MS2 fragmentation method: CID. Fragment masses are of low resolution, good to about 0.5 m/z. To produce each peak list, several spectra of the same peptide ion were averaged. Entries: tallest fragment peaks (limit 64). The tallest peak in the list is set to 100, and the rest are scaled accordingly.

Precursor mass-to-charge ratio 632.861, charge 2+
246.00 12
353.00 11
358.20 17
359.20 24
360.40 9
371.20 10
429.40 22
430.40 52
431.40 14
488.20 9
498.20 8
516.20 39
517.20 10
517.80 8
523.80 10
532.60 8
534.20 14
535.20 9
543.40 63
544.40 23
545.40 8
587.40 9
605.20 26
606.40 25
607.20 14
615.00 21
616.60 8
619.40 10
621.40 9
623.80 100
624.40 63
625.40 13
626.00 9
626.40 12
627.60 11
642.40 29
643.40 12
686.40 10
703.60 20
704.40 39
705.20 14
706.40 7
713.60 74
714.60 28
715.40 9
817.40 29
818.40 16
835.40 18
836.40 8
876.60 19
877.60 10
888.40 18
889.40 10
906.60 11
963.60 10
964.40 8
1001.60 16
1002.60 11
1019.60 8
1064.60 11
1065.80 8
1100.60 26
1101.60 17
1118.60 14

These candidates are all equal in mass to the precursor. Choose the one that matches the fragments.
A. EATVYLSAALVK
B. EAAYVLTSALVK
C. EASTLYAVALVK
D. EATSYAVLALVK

Chosen: D (EATSYAVLALVK).

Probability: 99%
Interpreted peaks: {"y2": 246.00, "y3": 359.20, "b4-18": 371.20, "y4": 430.40, "y4 isotope": 431.40, "b5-18": 534.20, "y5": 543.40, "y5 isotope": 544.40, "b6-18": 605.20, "p-18(2+)": 623.80, "y6": 642.40, "y6 isotope": 643.40, "b7-18": 704.40, "y7": 713.60, "y7 isotope": 714.60, "b8-18": 817.40, "b8-18 isotope": 818.40, "b8": 835.40, "b8 isotope": 836.40, "y8": 876.60, "y8 isotope": 877.60, "b9-18": 888.40, "b9-18 isotope": 889.40, "b9": 906.60, "y9": 963.60, "y9 isotope": 964.40, "b10-18": 1001.60, "b10-18 isotope": 1002.60, "b10": 1019.60, "y10": 1064.60, "b11-18": 1100.60, "b11-18 isotope": 1101.60, "b11": 1118.60}